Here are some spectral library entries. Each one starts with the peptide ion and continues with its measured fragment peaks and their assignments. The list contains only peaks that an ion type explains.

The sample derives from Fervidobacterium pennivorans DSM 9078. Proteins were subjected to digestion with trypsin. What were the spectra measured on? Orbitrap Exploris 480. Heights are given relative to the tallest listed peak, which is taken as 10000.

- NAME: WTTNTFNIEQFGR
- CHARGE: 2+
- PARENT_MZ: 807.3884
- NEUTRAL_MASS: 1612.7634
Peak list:
> 120.080 (1799) (imm(F))
> 158.092 (398) (y1-NH3)
> 159.091 (10000) (imm(W))
> 175.119 (1849) (y1)
> 185.092 (721) (internal TT-H2O)
> 203.102 (417) (internal TT)
> 215.117 (1370) (y2-NH3)
> 228.134 (385) (internal NI)
> 232.141 (2066) (y2)
> 260.139 (1951) (a2)
> 270.123 (1715) (b2-H2O)
> 288.134 (2232) (b2)
> 299.135 (838) (internal TTN-H2O)
> 317.145 (989) (internal TTN)
> 362.181 (396) (y3-NH3)
> 371.170 (1537) (b3-H2O)
> 379.208 (2212) (y3)
> 418.195 (444) (internal TTNT)
> 485.218 (346) (b4-H2O)
> 490.241 (551) (y4-NH3)
> 507.267 (2523) (y4)
> 586.262 (339) (b5-H2O)
> 587.244 (557) (b5-NH3)
> 618.302 (508) (y5-H2O)
> 636.309 (5554) (y5)
> 749.393 (3360) (y6)
> 846.409 (931) (y7-NH3)
> 863.435 (7308) (y7)
> 1010.504 (7284) (y8)
> 1093.537 (455) (y9-H2O)
> 1094.531 (533) (y9-NH3)
> 1111.550 (4843) (y9)
> 1207.588 (460) (y10-H2O)
> 1208.572 (1291) (y10-NH3)
> 1225.596 (4394) (y10)
> 1308.632 (503) (y11-H2O)
> 1309.617 (1747) (y11-NH3)
> 1326.642 (7238) (y11)
> 1410.658 (639) (y12-NH3)
> 1427.690 (2761) (y12)
Confidence in the match: firm